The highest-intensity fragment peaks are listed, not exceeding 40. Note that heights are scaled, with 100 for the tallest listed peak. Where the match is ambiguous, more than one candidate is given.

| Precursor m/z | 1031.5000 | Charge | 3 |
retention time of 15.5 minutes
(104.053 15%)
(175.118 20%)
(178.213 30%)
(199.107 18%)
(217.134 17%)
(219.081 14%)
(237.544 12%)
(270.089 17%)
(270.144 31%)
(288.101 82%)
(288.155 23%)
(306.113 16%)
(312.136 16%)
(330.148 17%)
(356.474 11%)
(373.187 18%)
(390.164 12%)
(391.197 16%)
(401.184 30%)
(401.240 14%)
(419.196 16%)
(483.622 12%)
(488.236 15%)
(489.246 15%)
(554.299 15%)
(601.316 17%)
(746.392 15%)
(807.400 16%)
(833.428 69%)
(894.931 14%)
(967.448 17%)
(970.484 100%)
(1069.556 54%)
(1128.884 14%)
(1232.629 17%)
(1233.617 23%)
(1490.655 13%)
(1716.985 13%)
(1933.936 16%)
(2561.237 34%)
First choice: MSSLLPTMWLGAQNGC(cam)LYVHSSVAQWR (90%)
Calculated mass: 3091.4830 Da | Precursor mass error: -1.6 ppm | Backbone bonds with an ion: 10 of 26 | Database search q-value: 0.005 | Stretches of unproven order: M1-S2, P6-L17, S22-W26
Peaks accounted for:
970.484 y8
288.101 b3-H2O
833.428 y7
1069.556 y9
2561.237 y22
270.144 int(SSL-H2O)
401.184 b4-H2O
288.155 int(SSL)
175.118 y1
199.107 int(PT)
330.148 int(PTM)
1232.629 y10
312.136 int(PTM-H2O)
306.113 b3
419.196 b4
104.053 Imm-M
746.392 y6
488.236 int(MWLG)
401.240 int(SSLL)
219.081 b2

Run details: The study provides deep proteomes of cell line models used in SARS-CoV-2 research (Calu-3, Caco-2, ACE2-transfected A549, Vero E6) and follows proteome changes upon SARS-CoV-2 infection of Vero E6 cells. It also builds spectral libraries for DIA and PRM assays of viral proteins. Experimental condition: material: cells. Proteolytic enzyme: trypsin. Measured on Orbitrap Fusion Lumos.